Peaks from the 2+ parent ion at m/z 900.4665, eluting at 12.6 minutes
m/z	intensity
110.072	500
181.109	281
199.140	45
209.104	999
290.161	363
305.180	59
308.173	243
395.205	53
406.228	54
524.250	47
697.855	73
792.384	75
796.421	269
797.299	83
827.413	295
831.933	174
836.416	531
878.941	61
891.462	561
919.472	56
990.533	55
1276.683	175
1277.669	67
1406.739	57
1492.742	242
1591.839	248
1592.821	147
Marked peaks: -
Call: no peptide assigned

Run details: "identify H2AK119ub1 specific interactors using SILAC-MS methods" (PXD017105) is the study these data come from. The sample comes from Homo sapiens. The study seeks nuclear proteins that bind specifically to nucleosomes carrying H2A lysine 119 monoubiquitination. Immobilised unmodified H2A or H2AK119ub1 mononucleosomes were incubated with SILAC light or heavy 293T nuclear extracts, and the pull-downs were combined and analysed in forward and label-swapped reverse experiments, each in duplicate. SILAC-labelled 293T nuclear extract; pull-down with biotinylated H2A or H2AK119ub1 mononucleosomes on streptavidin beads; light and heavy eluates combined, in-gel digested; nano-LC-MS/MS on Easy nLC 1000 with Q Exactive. Digestion: trypsin. Fragmentation was carried out by HCD, with Q Exactive as the instrument.